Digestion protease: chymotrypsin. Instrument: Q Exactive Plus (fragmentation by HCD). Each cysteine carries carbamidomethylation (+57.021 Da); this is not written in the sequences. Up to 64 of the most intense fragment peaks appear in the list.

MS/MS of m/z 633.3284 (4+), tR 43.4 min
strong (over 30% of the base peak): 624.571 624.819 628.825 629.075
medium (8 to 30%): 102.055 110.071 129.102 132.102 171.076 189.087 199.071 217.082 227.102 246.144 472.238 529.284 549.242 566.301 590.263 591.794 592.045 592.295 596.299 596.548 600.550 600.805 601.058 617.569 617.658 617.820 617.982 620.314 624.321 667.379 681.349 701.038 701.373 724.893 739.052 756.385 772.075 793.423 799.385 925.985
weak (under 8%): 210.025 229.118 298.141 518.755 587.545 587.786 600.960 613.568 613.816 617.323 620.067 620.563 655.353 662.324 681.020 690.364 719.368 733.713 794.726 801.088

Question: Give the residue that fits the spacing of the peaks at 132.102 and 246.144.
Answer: The spacing comes out at 114.042. That corresponds to asparagine (N), residue mass 114.043.

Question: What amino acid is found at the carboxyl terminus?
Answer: Leucine or isoleucine, written L/I.

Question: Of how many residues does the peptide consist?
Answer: 21 amino acid residues.

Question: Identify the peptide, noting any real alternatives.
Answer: {"ESVNHIHQHDIVHRDLKPENL": "secure, 99%"}

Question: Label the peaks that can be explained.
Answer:
a1 102.055
imm. H 110.071
y1 132.102
a2 189.087
b2-H2O 199.071
b2 217.082
PE internal 227.102
y2-NH3 229.118
y2 246.144
b3-H2O 298.141
y4 472.238
y13³⁺ 529.284
b5-H2O 549.242
b10-H2O²⁺ 590.263
y15³⁺ 617.658
p-H2O⁴⁺ 628.825
p-NH3⁴⁺ 629.075
y16³⁺ 655.353
b6-H2O 662.324
y11²⁺ 667.379
y17³⁺ 701.038
y17³⁺ 13C 701.373
b18³⁺ 719.368
y12²⁺ 724.893
y18³⁺ 739.052
y19³⁺ 772.075
y13²⁺ 793.423
b7-H2O 799.385
y20³⁺ 801.088
y15²⁺ 925.985

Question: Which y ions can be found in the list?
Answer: y1, y2, y4, y11, y12, y13, y15, y16, y17, y18, y19 and y20.